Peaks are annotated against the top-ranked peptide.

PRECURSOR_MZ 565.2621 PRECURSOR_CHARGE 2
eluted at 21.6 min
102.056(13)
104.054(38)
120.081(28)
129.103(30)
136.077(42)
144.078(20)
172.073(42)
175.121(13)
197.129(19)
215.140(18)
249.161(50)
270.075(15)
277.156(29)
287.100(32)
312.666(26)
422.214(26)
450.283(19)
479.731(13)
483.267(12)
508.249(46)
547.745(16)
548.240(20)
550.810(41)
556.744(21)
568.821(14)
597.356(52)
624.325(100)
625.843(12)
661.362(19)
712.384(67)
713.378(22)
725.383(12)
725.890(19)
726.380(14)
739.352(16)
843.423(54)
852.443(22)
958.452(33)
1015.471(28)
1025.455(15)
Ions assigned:
104.054: immonium M
120.081: immonium F
129.103: y1-18
144.078: a2
172.073: b2
270.075: b3-17
287.100: b3
422.214: y6(2+)
450.283: y3
479.731: y7(2+)
556.744: p-17(2+)
597.356: y4
712.384: y5
843.423: y6
958.452: y7
1015.471: y8
Peptide call: NGDMDFFRK (prob. 99%)
Molecular formula: C49H72N14O15S | Theoretical neutral mass: 1128.5022 Da | Error: +6.6 ppm | Intensity explained: 46% | Backbone bonds with an ion: 6 of 8 | Neutral mass: 1128.510 Da

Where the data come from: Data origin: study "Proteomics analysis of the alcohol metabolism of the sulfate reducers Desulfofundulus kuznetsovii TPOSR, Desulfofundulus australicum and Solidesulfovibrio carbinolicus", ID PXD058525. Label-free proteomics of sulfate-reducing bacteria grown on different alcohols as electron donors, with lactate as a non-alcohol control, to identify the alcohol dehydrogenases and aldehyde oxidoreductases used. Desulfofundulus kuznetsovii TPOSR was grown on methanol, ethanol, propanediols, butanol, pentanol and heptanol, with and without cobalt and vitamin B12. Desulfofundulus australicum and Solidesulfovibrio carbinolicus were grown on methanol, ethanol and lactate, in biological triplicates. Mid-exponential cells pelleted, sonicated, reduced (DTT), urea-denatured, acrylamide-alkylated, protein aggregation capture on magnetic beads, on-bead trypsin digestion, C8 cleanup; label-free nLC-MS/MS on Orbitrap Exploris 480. Recorded for this sample: material: cells; genotype: wild type; treatment: electron donor: ethanol; dose: 20 mM; medium: sulfate basal medium with cobalt and vitamin B12; time: mid-exponential phase. Protein cleavage by trypsin. These are HCD spectra acquired on Orbitrap Exploris 480.